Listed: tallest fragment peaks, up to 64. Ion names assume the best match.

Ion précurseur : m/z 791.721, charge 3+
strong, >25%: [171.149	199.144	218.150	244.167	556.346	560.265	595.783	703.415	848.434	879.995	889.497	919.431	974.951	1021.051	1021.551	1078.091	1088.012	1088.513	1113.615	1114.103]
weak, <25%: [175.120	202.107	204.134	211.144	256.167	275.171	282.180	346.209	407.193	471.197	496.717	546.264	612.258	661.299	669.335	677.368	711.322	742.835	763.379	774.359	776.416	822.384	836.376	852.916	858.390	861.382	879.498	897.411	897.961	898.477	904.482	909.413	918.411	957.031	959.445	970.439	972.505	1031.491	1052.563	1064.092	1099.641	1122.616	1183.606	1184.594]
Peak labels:
204.13: y2
275.17: y3
346.21: y4
556.35: y6
703.42: y7
889.50: y8
1052.56: y9
1183.61: y10
852.92: y15^2+
1088.01: y19^2+
199.14: b2
256.17: b3
669.34: b6
560.27: b10^2+
595.78: b11^2+
661.30: b12^2+
742.84: b13^2+
909.41: b15^2+
171.15: a2
282.18: int PLA
471.20: int GFEH
1088.51: y19^2+ M+1
Matches:
1) VVGFEHPESHAMYWFPLAAGK (confident)
Modified residues: none; Monoisotopic mass: 2372.1412 Da; Protein match: Cytochrome c oxidase subunit Vb (COX5b, D8LFS3); Residues: 96-116

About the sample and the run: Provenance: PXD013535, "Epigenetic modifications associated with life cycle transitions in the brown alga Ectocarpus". This one is from Ectocarpus siliculosus. Experimental condition: strain: Ec32; material: histones from isolated nuclei; extract: acid-extracted histones, SDS-PAGE gel band, protease digest. Digest: trypsin. Mass spectrometer Q Exactive HF-X, fragmentation HCD.